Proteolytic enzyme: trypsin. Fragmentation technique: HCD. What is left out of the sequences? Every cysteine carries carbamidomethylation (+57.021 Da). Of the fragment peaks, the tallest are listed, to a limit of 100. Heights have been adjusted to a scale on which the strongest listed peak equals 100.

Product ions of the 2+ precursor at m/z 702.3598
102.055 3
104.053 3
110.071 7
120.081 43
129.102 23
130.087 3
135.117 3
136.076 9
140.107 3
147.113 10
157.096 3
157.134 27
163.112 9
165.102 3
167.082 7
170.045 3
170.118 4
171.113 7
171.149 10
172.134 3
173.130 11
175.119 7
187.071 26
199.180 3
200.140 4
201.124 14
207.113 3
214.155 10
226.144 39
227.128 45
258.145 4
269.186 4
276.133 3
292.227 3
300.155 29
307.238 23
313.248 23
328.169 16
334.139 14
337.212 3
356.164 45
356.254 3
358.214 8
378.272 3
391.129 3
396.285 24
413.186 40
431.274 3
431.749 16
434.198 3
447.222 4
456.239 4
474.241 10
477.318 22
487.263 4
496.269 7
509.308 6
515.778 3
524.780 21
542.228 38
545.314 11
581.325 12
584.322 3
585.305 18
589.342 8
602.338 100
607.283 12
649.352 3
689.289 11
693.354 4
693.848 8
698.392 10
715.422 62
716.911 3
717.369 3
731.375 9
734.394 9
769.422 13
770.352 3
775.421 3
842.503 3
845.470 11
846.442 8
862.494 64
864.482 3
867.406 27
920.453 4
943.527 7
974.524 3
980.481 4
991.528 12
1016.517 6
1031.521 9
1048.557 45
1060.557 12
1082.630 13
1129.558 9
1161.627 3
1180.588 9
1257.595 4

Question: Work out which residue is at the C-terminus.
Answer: Lysine [K].

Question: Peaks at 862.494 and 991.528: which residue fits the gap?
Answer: It works out to 129.034, which fits glutamate (E) (residue mass 129.043).

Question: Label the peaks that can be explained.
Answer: 147.113 y1, 431.274 y3, 545.314 y4, 602.338 y5, 715.422 y6, 358.214 y6^2, 862.494 y7, 431.749 y7^2, 991.528 y8, 496.269 y8^2, 1048.557 y9, 524.780 y9^2, 1161.627 y10, 581.325 y10^2, 356.164 b3, 413.186 b4, 542.228 b5, 689.289 b6, 1129.558 b10, 1257.595 b11, 129.102 y1-18, 130.087 y1-17, 258.145 y2-17, 585.305 y5-17, 698.392 y6-17, 845.470 y7-17, 487.263 y8-18^2, 1031.521 y9-17, 515.778 y9-18^2, 328.169 a3, 693.354 p-18^2, 693.848 p-17^2, 171.113 internal IG, 187.071 internal GE, 300.155 internal IGE, 334.139 internal GEF, 447.222 internal IGEF, 102.055 immonium E, 104.053 immonium M, 120.081 immonium F

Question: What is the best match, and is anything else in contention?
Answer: (pyro)-QMIGEFLGNRQK
How sure: 0.99